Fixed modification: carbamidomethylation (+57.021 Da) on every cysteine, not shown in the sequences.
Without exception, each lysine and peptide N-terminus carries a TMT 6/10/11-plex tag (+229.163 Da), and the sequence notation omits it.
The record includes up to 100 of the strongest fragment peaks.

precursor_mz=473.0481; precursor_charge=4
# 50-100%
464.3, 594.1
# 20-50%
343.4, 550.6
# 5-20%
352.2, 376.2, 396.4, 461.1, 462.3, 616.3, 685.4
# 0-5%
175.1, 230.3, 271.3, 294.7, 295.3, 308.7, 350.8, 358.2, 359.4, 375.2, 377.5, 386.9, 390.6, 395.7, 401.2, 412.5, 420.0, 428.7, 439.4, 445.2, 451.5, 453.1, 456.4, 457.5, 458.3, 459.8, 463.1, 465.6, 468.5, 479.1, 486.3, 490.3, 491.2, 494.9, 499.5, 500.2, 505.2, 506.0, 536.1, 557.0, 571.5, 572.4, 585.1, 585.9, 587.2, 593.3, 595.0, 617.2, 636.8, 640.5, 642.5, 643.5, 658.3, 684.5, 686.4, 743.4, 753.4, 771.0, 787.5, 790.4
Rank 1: KITIGQSPTEK (99%)
Elemental formula: C76[13C]12H152N17[15N]3O24
Bond coverage: 6 of 10
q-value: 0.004
Protein match: C-1-tetrahydrofolate synthase, cytoplasmic (Mthfd1, Q922D8)
Taxon: Mus musculus
Order taken from the database: I2-G5, P8-T9
Peaks accounted for: b7(2+) at 594.1 | y4-H2O(2+) at 343.4 | b6(2+) at 550.6 | y1 at 376.2 | y4-H2O at 685.4 | y6(2+) at 459.8 | b1 at 587.2 | y2 at 505.2 | b5(2+) at 486.3

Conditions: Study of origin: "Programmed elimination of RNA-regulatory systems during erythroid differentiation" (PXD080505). The study's record names Homo sapiens and Mus musculus. Sample details: material: sorted blood reticulocytes; method: TMT multiplexed, SPS-MS3 with FAIMS; fraction: BPRP fraction 05. Digestion enzyme: trypsin. Fragmentation: CID. Fragment m/z values are accurate only to about 0.5.